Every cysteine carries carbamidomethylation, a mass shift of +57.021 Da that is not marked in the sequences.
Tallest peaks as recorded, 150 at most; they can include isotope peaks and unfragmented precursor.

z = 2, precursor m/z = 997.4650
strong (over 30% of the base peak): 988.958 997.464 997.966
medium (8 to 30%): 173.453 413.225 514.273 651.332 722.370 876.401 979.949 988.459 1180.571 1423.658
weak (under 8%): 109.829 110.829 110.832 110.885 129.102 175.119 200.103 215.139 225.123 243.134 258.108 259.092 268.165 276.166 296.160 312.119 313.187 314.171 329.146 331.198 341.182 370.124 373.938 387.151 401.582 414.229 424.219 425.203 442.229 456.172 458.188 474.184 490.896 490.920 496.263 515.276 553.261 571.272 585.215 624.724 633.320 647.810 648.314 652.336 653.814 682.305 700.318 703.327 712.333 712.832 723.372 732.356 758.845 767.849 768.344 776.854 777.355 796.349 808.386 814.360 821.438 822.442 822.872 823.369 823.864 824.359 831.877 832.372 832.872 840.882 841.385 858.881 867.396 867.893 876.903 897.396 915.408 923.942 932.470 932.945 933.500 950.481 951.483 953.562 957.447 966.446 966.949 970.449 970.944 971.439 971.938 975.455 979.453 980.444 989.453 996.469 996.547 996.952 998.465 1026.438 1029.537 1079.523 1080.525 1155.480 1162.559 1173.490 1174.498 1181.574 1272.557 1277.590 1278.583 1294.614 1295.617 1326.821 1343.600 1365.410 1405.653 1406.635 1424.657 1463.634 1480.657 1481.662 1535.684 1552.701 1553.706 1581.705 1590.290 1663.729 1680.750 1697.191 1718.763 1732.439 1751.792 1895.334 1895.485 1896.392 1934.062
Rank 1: ELAQEENTEEVAHTHTR (very strong, 99%)
Modifications: none; Theoretical neutral mass: 1992.9137 Da; Precursor mass error: +0.9 ppm; Explained intensity: 87%; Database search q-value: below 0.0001; Taxon: Sulfurospirillum multivorans
Interpreted peaks:
- y1, 175.12
- internal AQ, 200.10
- a2, 215.14
- b2-18, 225.12
- b2, 243.13
- internal QE, 258.11
- internal EE, 259.09
- y2, 276.17
- b3-18, 296.16
- internal LAQ, 313.19
- b3, 314.17
- internal AQE, 329.15
- internal QEE, 387.15
- y3, 413.23
- y3 isotope, 414.23
- b4-18, 424.22
- b4-17, 425.20
- b4, 442.23
- internal AQEE, 458.19
- internal EENT, 474.18
- y4-18, 496.26
- y4, 514.27
- y4 isotope, 515.28
- b5-18, 553.26
- b5, 571.27
- y5-18, 633.32
- y11^2, 647.81
- y11^2 isotope, 648.31
- y5, 651.33
- y5 isotope, 652.34
- b6-18, 682.31
- b6, 700.32
- y12-18^2, 703.33
- y12^2, 712.33
- y12^2 isotope, 712.83
- y6, 722.37
- y6 isotope, 723.37
- y13-18^2, 767.85
- y13-18^2 isotope, 768.34
- y13^2, 776.85
- y13^2 isotope, 777.36
- b7-18, 796.35
- b7, 814.36
- y7, 821.44
- y7 isotope, 822.44
- y14-18^2, 831.88
- y14-17^2, 832.37
- y14-17^2 isotope, 832.87
- y14^2, 840.88
- y14^2 isotope, 841.39
- y15-18^2, 867.40
- y15-18^2 isotope, 867.89
- y15^2, 876.40
- y15^2 isotope, 876.90
- b8-18, 897.40
- b8, 915.41
- y16-18^2, 923.94
- y8-18, 932.47
- y16^2, 932.95
- y8, 950.48
- y8 isotope, 951.48
- p-18^2, 988.46
- p-18^2 isotope, 988.96
- p-18^2 2nd isotope, 989.45
- p^2, 997.46
- p^2 isotope, 997.97
- p^2 2nd isotope, 998.47
- b9-18, 1026.44
- y9, 1079.52
- y9 isotope, 1080.53
- b10-18, 1155.48
- y10-18, 1162.56
- b10, 1173.49
- b10 isotope, 1174.50
- y10, 1180.57
- y10 isotope, 1181.57
- b11, 1272.56
- y11-17, 1277.59
- y11, 1294.61
- y11 isotope, 1295.62
- b12, 1343.60
- y12-18, 1405.65
- y12-17, 1406.64
- y12, 1423.66
- y12 isotope, 1424.66
- b13-17, 1463.63
- b13, 1480.66
- b13 isotope, 1481.66
- y13-17, 1535.68
- y13, 1552.70
- a14, 1553.71
- b14, 1581.71
- y14-17, 1663.73
- y14, 1680.75
- b15, 1718.76
- y15, 1751.79

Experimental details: Organisms in this study: Sulfurospirillum multivorans and Sulfurospirillum cavolei NBRC 109482. Conditions of this sample: material: cells; extract: crude extract, short SDS gel cleanup. Cleaved with trypsin. MS/MS on Orbitrap Fusion, fragmentation by HCD.